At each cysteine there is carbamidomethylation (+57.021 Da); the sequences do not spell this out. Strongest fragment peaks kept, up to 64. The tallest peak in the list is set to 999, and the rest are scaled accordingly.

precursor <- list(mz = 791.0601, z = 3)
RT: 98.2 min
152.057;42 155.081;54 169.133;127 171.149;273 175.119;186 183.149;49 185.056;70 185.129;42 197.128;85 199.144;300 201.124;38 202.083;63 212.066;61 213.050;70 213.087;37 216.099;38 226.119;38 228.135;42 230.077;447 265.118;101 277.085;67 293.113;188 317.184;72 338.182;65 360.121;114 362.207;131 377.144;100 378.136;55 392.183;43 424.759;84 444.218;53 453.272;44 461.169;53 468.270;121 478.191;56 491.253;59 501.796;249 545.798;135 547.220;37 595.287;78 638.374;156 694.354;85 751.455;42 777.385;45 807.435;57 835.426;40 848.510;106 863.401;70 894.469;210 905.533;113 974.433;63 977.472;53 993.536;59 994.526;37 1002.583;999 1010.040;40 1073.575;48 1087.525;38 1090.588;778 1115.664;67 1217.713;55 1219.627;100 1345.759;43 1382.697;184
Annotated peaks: y1 at 175.119; y4 at 468.270; y6 at 638.374; y7 at 751.455; y8 at 848.510; y8++ at 424.759; y9 at 905.533; y9++ at 453.272; y10 at 1002.583; y10++ at 501.796; y11 at 1115.664; y13 at 1345.759; b2 at 230.077; b3 at 377.144; b4 at 478.191; b2-H2O at 212.066; b2-NH3 at 213.050; b3-NH3 at 360.121; b4-NH3 at 461.169; b5-H2O at 547.220; a2 at 202.083; int PG at 155.081; int SQ at 216.099; int GIG at 228.135; int M[Oxidation]E at 277.085; int M[Oxidation]ET at 378.136
Top hit: DNFTSQSVM[Oxidation]ETLPGPLGIGHVR, 0.99
Modified residues: oxidation on M9
Molecular formula: C102H163N29O34S
Monoisotopic mass: 2370.1638 Da
Error: -2.2 ppm
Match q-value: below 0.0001
Organism: Ruegeria pomeroyi
Likely also present: VVYEPVSLVQEYR, 2+, precursor 790.92. Ions: b2 at 199.144; y2 at 338.182; b3 at 362.207; b4 at 491.253; y4 at 595.287; y5 at 694.354; y6 at 807.435; y7 at 894.469; y8 at 993.536; y9 at 1090.588; y10 at 1219.627; y11 at 1382.697

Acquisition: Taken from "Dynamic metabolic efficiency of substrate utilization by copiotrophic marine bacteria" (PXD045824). The study's record names Alteromonas macleodii and Ruegeria pomeroyi DSS-3. Conditions of this sample: strain: DSS-3; material: cells; medium: glucose + acetate. Proteins were cut into peptides with trypsin. Data acquired on Orbitrap Fusion.